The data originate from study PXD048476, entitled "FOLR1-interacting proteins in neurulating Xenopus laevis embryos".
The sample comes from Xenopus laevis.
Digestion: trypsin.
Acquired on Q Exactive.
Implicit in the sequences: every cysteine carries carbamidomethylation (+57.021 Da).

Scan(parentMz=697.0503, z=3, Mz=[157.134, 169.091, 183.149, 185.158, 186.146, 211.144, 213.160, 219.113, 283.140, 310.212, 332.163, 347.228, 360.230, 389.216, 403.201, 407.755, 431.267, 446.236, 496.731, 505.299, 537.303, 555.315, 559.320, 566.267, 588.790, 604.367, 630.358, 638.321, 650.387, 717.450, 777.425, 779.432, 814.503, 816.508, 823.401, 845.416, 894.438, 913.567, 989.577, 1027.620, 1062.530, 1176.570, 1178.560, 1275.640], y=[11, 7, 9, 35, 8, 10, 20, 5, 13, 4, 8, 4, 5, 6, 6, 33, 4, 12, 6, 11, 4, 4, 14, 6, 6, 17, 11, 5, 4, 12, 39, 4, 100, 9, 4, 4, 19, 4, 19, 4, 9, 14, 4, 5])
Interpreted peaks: 347.23 y3+ +SIK | 505.30 y5+ +SA | 604.37 y6+ +V | 717.45 y7+ +L | 814.50 y8+ +P | 407.76 y8++ | 913.57 y9+ +V | 1027.62 y10+ +N | 332.16 b3+ +ALM(ox) | 403.20 b4+ +A | 566.27 b5+ +Y | 823.40 b7+ +KE | 894.44 b8+ +A | 1062.53 b10+ +PA | 1176.57 b11+ +N | 588.79 b11++ | 1275.64 b12+ +V | 638.32 b12++ | 630.36 b6-CH4SO+ | 157.13 a2+ | 183.15 internal-PL-CO | 211.14 internal-PL | 213.16 internal-LV | 283.14 internal-PAN | 310.21 internal-VPL | 555.32 internal-PLVSAS
Best candidate: ALM(ox)AYKEAPANVPLVSASIK, almost certain
Elemental formula: C94H157N23O28S
Monoisotopic mass: 2088.1289 Da
Mass error: +0.1 ppm
Matched intensity: 65%
Bond coverage: 12 of 19
Stretches of unproven order: A1-M3, K6-E7, P9-A10, S16-A17, S18-K20